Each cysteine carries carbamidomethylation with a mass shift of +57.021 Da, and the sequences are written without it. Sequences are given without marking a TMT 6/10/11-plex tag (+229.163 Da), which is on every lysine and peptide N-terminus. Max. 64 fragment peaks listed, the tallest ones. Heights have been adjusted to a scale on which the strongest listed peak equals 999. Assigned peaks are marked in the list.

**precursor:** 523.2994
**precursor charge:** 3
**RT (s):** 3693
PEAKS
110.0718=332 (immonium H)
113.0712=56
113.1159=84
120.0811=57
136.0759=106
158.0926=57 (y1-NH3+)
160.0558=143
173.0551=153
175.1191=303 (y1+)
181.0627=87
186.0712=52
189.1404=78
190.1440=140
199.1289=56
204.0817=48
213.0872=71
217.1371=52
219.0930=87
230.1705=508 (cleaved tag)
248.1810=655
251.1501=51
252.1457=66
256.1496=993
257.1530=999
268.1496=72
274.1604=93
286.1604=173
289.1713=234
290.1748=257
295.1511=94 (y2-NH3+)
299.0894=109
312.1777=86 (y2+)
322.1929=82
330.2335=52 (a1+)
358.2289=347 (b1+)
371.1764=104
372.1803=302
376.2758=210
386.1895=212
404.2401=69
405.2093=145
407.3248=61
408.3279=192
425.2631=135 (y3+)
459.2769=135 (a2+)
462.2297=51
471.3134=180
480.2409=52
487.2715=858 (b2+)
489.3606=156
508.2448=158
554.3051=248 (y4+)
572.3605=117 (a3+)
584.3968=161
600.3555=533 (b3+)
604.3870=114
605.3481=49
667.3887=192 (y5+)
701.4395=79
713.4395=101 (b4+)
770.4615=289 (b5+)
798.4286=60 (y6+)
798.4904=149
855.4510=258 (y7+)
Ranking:
1) QELIGMIELHR, probability 0.99
Molecular formula: C66[13C]4H119N18[15N]O19S
Calculated mass: 1566.8755 Da
Error: +0.6 ppm
Order taken from the database: none

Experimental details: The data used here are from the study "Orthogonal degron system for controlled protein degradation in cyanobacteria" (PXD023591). The specimen is from Synechococcus elongatus PCC 7942 = FACHB-805. Sample conditions: strain: PCC 7942; method: TMT labelling, nanoLC-MS/MS Q Exactive HF-X, HCD DDA; mixed conditions: uninduced, 2 h induced, 4 h induced degron system (3 replicates each). Protease for the digest: trypsin.